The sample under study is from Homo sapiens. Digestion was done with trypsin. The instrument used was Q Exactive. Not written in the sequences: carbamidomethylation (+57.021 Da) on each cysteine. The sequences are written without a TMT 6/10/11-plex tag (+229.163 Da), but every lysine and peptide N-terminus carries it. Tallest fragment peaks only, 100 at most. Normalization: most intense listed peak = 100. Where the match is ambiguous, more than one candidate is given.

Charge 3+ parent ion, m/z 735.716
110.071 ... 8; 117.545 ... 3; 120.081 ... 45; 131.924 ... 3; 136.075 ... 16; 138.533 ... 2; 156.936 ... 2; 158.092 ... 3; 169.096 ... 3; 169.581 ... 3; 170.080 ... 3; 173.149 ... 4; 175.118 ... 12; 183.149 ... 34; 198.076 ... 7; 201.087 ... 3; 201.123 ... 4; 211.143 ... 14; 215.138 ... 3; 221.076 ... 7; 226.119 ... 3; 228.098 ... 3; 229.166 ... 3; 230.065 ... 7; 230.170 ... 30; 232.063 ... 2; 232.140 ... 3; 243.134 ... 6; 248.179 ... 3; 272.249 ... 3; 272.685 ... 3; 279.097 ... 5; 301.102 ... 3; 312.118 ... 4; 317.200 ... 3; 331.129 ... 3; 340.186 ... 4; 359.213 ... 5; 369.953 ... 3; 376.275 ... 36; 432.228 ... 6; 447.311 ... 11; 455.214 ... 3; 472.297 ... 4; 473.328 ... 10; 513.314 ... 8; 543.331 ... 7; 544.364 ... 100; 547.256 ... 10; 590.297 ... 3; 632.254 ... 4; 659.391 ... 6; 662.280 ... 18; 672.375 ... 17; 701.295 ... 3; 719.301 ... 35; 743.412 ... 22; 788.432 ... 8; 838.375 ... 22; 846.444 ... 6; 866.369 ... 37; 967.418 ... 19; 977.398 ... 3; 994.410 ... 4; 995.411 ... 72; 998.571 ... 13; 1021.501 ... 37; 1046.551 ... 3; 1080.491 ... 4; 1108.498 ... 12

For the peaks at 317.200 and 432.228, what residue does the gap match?
The peaks are 115.028 apart, matching aspartate (D) with residue mass 115.027.

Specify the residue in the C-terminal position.
The residue is lysine (K).

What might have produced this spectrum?
  SDDDGFEIVPIEDPAK [0.99]

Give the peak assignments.
376.28 y1, 447.31 y2, 544.36 y3, 272.69 y3(2+), 659.39 y4, 788.43 y5, 998.57 y7, 317.20 b1, 432.23 b2, 547.26 b3, 662.28 b4, 719.30 b5, 866.37 b6, 995.41 b7, 1108.50 b8, 701.30 b5-18, 977.40 b7-18, 838.38 a6, 967.42 a7, 169.10 int PA, 183.15 int PI-28, 211.14 int PI, 215.14 int EI-28, 243.13 int EI, 340.19 int PIE, 455.21 int PIED, 120.08 immonium F, 230.17 tag ion

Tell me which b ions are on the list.
b1, b2, b3, b4, b5, b6, b7 and b8.

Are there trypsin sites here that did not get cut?
No missed sites.

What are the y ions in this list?
y1, y2, y3, y4, y5 and y7.

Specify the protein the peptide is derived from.
pre-rRNA 2'-O-ribose RNA methyltransferase FTSJ3 (FTSJ3, Q8IY81), residues 644 to 659.